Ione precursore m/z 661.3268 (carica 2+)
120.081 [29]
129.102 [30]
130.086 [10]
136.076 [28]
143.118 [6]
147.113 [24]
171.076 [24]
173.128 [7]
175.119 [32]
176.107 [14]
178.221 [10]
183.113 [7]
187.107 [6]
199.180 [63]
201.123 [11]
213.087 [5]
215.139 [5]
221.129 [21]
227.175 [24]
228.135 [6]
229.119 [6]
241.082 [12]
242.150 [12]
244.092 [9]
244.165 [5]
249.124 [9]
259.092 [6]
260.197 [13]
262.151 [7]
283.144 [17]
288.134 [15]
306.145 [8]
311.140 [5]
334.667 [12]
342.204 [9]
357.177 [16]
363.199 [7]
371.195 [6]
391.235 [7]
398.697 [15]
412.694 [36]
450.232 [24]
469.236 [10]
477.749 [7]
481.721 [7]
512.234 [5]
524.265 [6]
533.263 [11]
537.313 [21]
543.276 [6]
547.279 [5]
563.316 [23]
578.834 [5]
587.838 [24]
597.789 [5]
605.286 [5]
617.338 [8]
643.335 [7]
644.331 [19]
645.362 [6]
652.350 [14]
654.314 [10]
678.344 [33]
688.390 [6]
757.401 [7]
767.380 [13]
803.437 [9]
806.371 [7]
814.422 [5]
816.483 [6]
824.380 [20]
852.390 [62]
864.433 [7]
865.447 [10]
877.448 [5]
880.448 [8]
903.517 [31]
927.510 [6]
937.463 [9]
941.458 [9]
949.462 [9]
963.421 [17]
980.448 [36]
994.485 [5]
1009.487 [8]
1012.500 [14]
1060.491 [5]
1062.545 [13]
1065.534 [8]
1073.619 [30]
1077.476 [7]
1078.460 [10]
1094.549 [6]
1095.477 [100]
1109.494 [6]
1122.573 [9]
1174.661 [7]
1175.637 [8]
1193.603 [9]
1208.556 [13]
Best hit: LLDQC[Propionamide]DLSTSR (90%)
PTMs: propionamide on C5
Chemical formula: C53H92N16O21S
Mass error: +3.5 ppm
Intensity explained: 35%
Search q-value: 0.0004
Source protein: BTB/POZ domain-containing protein KCTD3 (KCTD3, Q9Y597)
Taxon: Homo sapiens
Order not shown by the fragments: none
Peak assignments:
* 175.119 = y1
* 199.180 = a2
* 227.175 = b2
* 262.151 = y2
* 342.204 = b3
* 357.177 = internal LDQ
* 363.199 = y3
* 450.232 = y4
* 481.721 = y8-H2O 2+
* 563.316 = y5
* 678.344 = y6
* 852.390 = y7
* 963.421 = y8-NH3
* 980.448 = y8
* 1060.491 = b9
* 1077.476 = y9-H2O
* 1078.460 = y9-NH3
* 1095.477 = y9
* 1208.556 = y10

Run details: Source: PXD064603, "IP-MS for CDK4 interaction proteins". The biological source of the sample is Homo sapiens. Experimental condition: strain: HEK-293T; material: cells; genotype: Flag empty vector; treatment: anti-Flag immunoprecipitation; time: 48 h after transfection; extract: Flag M2-agarose pull-down, SDS-PAGE. Proteolytic enzyme: trypsin. The peptide ions were fragmented by HCD; the mass spectrometer was Orbitrap Fusion Lumos.